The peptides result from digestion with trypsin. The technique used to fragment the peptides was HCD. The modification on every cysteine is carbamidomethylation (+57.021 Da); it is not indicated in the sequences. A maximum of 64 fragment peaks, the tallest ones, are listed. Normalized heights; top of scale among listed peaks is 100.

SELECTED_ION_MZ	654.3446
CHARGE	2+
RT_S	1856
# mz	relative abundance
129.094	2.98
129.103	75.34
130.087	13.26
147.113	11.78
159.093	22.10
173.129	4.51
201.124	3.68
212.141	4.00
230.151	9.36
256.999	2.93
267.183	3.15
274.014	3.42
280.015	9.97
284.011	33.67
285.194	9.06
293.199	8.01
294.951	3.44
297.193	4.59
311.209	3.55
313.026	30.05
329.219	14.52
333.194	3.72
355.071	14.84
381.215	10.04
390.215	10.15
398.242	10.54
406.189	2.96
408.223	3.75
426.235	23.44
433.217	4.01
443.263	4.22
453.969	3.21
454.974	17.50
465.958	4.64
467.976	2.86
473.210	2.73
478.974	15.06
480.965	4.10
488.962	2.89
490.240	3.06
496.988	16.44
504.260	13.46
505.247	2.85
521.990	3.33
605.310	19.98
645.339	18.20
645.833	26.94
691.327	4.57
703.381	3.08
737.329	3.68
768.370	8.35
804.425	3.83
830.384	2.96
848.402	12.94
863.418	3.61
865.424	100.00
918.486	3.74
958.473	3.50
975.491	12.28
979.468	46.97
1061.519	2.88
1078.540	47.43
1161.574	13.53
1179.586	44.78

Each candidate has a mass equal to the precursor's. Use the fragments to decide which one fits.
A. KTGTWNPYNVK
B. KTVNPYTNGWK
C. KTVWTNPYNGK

Answer: B

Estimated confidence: secure, 99%
Identified fragments:
y7: 865.424
y1-H2O: 129.103
y9: 1078.540
y8: 979.468
y10: 1179.586
precursor-NH3^2: 645.833
b4-NH3: 426.235
imm W: 159.093
y5: 605.310
precursor-H2O^2: 645.339
b3: 329.219
b10: 1161.574
y4: 504.260
y1-NH3: 130.087
y7-NH3: 848.402
b9: 975.491
y1: 147.113
y3: 390.215
b2: 230.151
y6: 768.370
int TV-CO: 173.129
b4: 443.263
y7^2: 433.217
b2-H2O: 212.141
b7: 804.425
y2: 333.194
int TV: 201.124
b3-H2O: 311.209
b9-NH3: 958.473
b6: 703.381
y8^2: 490.240
y9-NH3: 1061.519